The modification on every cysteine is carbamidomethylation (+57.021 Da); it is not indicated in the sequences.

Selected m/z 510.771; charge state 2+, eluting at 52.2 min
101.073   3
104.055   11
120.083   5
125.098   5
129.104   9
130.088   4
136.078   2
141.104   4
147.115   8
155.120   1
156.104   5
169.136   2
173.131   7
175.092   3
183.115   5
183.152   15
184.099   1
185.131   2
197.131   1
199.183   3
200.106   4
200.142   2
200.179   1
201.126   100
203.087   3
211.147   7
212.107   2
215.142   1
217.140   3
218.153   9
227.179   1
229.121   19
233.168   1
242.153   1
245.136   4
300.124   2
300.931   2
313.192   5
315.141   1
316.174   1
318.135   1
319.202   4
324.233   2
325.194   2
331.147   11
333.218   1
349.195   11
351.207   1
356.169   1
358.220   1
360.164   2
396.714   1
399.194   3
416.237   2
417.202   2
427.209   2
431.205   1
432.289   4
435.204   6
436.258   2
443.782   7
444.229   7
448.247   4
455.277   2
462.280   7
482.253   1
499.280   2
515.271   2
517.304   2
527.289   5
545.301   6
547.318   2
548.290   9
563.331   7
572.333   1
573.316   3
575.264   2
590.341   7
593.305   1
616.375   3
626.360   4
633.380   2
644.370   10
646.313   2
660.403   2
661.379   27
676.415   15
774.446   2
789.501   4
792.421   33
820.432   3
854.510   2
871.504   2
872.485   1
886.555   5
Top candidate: DIMAQIMAK
Assignment confidence: firm
Elemental formula: C43H77N11O13S2
Monoisotopic mass: 1019.5144 Da
Matched intensity: 56%
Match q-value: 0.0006
Organism: Carnobacterium maltaromaticum
Observed mass: 1019.527 Da
Peak annotations:
y1+	147.12
y2+	218.15
y3+	349.20
y4+	462.28
y5+	590.34
y6+	661.38
y7+	792.42
y7++	396.71
b2+	229.12
b3+	360.16
b4+	431.21
y1-H2O+	129.10
y1-NH3+	130.09
y2-H2O+	200.14
y5-NH3+	573.32
a2+	201.13
internal MA-CO	175.09
internal AQ	200.11
internal MA	203.09
internal IM-CO	217.14
internal QI	242.15
internal IM	245.14
internal AQI	313.19
internal IMA	316.17
internal MAQ	331.15
imm(Q)	101.07
imm(M)	104.06
Apparently also in the isolation window: KVSETVPIIMLTAK [z=3] - y3+ 319.20, y4+ 432.29, b5+ 545.30, y5+ 563.33, b6+ 644.37, y6+ 676.42, y7+ 789.50, b8+ 854.51, y8+ 886.56

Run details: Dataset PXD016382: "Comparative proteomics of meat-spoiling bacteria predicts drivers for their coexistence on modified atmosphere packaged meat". Digest: trypsin. Spectra were recorded on Q Exactive HF-X using HCD fragmentation.